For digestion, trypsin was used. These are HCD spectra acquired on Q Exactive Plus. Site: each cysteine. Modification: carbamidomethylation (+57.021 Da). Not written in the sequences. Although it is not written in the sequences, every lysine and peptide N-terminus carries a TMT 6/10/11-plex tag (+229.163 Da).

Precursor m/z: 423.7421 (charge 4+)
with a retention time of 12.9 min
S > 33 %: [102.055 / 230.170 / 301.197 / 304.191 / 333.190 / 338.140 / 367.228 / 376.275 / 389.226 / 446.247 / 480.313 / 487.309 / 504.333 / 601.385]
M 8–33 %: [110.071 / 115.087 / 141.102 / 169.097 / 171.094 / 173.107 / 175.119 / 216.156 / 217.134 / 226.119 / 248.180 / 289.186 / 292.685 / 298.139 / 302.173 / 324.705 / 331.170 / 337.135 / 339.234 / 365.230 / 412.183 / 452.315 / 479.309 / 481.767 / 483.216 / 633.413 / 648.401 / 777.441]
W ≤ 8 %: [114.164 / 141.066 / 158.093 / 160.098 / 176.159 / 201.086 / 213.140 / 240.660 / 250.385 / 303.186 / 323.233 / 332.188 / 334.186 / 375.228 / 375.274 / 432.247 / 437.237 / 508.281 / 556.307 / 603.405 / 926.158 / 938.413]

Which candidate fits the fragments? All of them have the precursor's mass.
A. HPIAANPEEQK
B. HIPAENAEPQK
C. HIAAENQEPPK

Answer: B

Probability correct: 99%
Labelled peaks: 480.313 b2, 376.275 y1, 367.228 b1, 446.247 b6^2+, 601.385 y3, 389.226 b5^2+, 230.170 tag ion, 504.333 y2, 301.197 y3^2+, 102.055 E immonium, 487.309 y2-17, 110.071 H immonium, 324.705 b4^2+, 412.183 int. PAEN, 481.767 b7^2+, 289.186 b3^2+, 292.685 y3-17^2+, 777.441 b5, 169.097 int. PA, 141.102 int. PA-28, 648.401 b4, 226.119 int. PQ, 452.315 a2, 483.216 int. PAENA, 298.139 int. PAE, 339.234 a1, 332.188 y10^4+, 240.660 b2^2+, 437.237 b6-18^2+, 201.086 int. AE